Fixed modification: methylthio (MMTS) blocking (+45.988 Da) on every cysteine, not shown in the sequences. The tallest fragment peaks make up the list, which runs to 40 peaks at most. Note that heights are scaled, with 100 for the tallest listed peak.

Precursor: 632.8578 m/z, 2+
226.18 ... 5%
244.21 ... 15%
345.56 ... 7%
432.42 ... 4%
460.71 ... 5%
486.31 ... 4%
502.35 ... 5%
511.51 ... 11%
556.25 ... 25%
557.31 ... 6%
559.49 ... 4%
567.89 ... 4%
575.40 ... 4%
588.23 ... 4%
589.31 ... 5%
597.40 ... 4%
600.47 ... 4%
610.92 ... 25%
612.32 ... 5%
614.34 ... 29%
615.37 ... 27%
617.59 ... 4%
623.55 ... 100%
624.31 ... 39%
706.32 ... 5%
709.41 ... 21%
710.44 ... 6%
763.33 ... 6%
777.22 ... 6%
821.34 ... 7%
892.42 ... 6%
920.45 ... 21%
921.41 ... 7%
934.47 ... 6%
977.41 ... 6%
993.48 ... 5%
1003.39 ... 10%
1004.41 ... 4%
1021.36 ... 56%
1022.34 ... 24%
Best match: SRSPQPPAVTPK, 90%
Mods: none; Elemental formula: C55H93N17O17; Calculated monoisotopic mass: 1263.6935 Da; Precursor error: +5.9 ppm; Intensity explained: 57%; Cleavages seen: 6 of 11; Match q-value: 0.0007; From protein: PDZ and LIM domain protein Zasp (BEMITA_LOCUS6329, A0A9P0CF36)
Ion assignments:
- y2 or b2, 244.21
- y10(2+) or b10(2+), 511.51
- b5, 556.25
- b5 13C, 557.31
- y11(2+), 589.31
- y6, 612.32
- p-H2O(2+), 623.55
- y7, 709.41
- y7 13C, 710.44
- b8, 821.34
- a9, 892.42
- b9, 920.45
- b9 13C, 921.41
- y9, 934.47
- a10, 993.48
- b10-H2O or y10-H2O, 1003.39
- y10 or b10, 1021.36

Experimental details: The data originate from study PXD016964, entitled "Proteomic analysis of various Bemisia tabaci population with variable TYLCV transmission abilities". Derived from Bemisia tabaci. Experimental condition: material: whole adult insects; medium: cotton seedlings. Proteins were subjected to digestion with trypsin. These spectra were measured on LTQ Orbitrap Velos. Fragment m/z values are accurate only to about 0.5.